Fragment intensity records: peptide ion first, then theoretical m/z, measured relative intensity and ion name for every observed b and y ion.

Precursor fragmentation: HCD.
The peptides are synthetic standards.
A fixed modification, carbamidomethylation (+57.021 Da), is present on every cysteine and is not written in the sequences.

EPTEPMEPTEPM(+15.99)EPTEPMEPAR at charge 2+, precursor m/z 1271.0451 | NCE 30
328.150	655	b3
343.209	999	y3
457.193	271	b4
685.286	673	b6
700.345	666	y6
814.329	341	b7
864.384	182	y15++
1027.488	942	y9
1042.952	793	y18++
1400.618	313	y12

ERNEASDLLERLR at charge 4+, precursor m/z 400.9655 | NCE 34
175.119	246	y1
222.656	120	y3++
265.122	18	b4++
286.151	61	b2
287.177	48	y4++
288.203	74	y2
343.719	233	y5++
400.194	116	b3
400.261	999	y6++
444.304	24	y3
457.775	375	y7++
491.271	21	y12+++
501.291	912	y8++
529.237	285	b4
536.809	137	y9++
573.347	30	y4
600.274	36	b5
686.431	25	y5
802.333	5	b7

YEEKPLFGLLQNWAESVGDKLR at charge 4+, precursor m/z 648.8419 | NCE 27
293.113	111	b2
468.241	101	y12+++
487.767	81	y9++
505.935	140	y13+++
539.284	132	b9++
580.807	142	y10++
588.346	75	y5
637.828	253	y11++
649.355	999	y17+++
701.857	492	y12++
758.399	301	y13++
767.418	126	y20+++
774.447	67	y7
810.432	110	y21+++
814.941	72	y14++
843.452	208	y15++
903.489	97	y8
907.456	59	b7
964.477	156	b8
1022.055	84	y18++
1077.562	199	b9

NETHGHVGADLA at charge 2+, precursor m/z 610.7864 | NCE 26
203.139	53	y2
244.093	87	b2
318.166	10	y3
345.140	24	b3
388.178	41	b7++
389.203	7	y4
416.688	26	b8++
438.720	12	y9++
446.225	20	y5
452.207	70	b9++
482.199	23	b4
489.244	75	y10++
509.720	999	b10++
539.221	9	b5
545.293	29	y6
553.765	19	y11++
566.263	390	b11++
676.280	70	b6
682.352	8	y7
739.373	55	y8
775.348	106	b7
832.370	21	b8
876.432	69	y9
903.407	52	b9
977.480	83	y10
1018.434	123	b10
1131.518	6	b11

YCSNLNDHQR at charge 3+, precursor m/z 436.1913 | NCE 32
175.119	333	y1
220.622	155	y3++
278.135	90	y4++
303.178	459	y2
324.101	221	b2
335.157	133	y5++
391.699	239	y6++
440.236	999	y3
448.720	149	y7++
492.236	419	y8++
525.176	22	b4
555.263	598	y4
572.252	287	y9++
638.260	19	b5
669.306	962	y5
782.390	475	y6
896.433	223	y7
983.465	89	y8

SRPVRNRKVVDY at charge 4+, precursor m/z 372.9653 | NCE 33
182.081	298	y1
244.140	87	b2
289.507	24	b7+++
297.108	33	y2
332.205	249	b8+++
355.706	18	b6++
365.228	102	b9+++
398.251	144	b10+++
433.757	146	b7++
436.593	999	b11+++
440.262	26	b4
497.805	63	b8++
547.339	94	b9++

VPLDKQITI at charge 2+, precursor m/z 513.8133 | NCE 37
132.102	435	y1
197.128	400	b2
233.150	999	y2
310.213	47	b3
346.234	13	y3
425.239	93	b4
464.279	349	y8++
474.292	48	y4
553.334	152	b5
602.387	124	y5
681.393	330	b6
717.414	329	y6
794.477	101	b7
830.498	250	y7
895.525	23	b8
927.551	103	y8

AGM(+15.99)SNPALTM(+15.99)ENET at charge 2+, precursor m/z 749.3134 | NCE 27
120.066	88	y1
249.108	64	y2
276.101	339	b3
363.133	191	b4
477.176	736	b5
574.229	65	b6
639.229	195	y5
645.266	572	b7
740.277	688	y6
758.350	999	b8
853.361	213	y7
859.398	181	b9
924.398	67	y8
1006.433	135	b10
1021.451	995	y9
1135.476	160	b11
1135.494	160	y10
1249.519	137	b12

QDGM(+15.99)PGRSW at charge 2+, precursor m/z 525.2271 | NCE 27
205.097	21	y1
244.093	70	b2
292.129	41	y2
301.114	36	b3
301.656	59	y5++
375.174	19	y6++
379.666	3	b7++
403.684	7	y7++
423.182	36	b8++
448.150	80	b4
448.230	17	y3
505.252	47	y4
602.305	999	y5
749.340	24	y6
758.325	8	b7
806.361	140	y7
845.357	7	b8
921.388	61	y8